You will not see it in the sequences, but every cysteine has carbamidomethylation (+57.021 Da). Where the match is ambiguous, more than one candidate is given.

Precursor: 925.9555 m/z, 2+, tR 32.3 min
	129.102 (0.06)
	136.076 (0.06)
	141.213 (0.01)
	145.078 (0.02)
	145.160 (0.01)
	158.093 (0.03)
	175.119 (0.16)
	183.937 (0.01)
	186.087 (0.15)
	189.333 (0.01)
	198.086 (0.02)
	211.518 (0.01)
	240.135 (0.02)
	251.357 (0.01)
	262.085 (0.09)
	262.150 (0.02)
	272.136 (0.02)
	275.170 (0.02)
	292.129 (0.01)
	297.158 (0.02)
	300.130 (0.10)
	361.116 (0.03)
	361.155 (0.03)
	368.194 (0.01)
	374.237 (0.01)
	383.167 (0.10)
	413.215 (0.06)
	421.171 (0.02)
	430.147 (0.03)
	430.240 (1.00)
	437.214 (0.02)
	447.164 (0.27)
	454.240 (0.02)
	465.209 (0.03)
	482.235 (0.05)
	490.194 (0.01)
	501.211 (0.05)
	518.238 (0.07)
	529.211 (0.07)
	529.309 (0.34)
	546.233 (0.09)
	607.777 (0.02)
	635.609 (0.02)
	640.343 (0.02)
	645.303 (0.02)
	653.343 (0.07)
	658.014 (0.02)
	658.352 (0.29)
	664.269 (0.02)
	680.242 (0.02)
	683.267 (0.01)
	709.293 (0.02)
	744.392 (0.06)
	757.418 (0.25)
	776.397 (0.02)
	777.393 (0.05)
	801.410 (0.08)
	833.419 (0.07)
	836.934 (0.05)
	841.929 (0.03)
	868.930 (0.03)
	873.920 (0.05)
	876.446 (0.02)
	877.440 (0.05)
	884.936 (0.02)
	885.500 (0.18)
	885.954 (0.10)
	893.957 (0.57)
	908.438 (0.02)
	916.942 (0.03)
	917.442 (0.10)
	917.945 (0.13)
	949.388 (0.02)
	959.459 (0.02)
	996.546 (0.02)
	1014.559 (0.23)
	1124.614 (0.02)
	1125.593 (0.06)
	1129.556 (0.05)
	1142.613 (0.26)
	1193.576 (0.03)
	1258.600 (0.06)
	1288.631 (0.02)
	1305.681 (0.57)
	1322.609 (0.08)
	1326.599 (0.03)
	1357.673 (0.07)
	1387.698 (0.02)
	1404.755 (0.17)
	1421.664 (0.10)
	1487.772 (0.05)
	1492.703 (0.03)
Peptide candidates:
  NANM[Oxidation]VYQEKVEVPASR, 99%
Molecular formula: C78H127N23O27S
Monoisotopic mass: 1849.8992 Da
Share of listed intensity explained: 82%
Bonds covered: 13 of 15
Measured neutral mass: 1849.896 Da
Peaks accounted for:
175.119: y(1)
262.150: y(2)
430.240: y(4)
529.309: y(5)
658.352: y(6)
757.418: y(7)
1014.559: y(9)
1142.613: y(10)
1305.681: y(11)
653.343: y(11)++
1404.755: y(12)
776.397: y(13)++
833.419: y(14)++
868.930: y(15)++
186.087: b(2)
300.130: b(3)
447.164: b(4)
546.233: b(5)
709.293: b(6)
1193.576: b(10)
1322.609: b(11)
1421.664: b(12)
413.215: y(4)-NH3
640.343: y(6)-H2O
996.546: y(9)-H2O
1124.614: y(10)-H2O
1125.593: y(10)-NH3
744.392: y(13)-CH4SO++
836.934: y(15)-CH4SO++
383.167: b(4)-CH4SO
482.235: b(5)-CH4SO
529.211: b(5)-NH3
645.303: b(6)-CH4SO
1129.556: b(10)-CH4SO
1258.600: b(11)-CH4SO
1357.673: b(12)-CH4SO
158.093: a(2)
272.136: a(3)
518.238: a(5)
893.957: prec-CH4SO++
916.942: prec-H2O++
917.442: prec-NH3++
262.085: internal NM[Oxidation]
292.129: internal YQ
361.155: internal NM[Oxidation]V
421.171: internal YQE
136.076: immonium Y
917.945: prec-NH3++ 13C

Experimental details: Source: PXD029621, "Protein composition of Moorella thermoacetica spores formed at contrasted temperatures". Sample origin: Moorella thermoacetica ATCC 39073. Sample conditions: strain: ATCC 39073; material: spores; treatment: sporulation at 55 °C; medium: meat liver agar; extract: total spore protein extract. The proteins had been digested by trypsin. Spectra were acquired by HCD fragmentation; the instrument was Exactive Plus.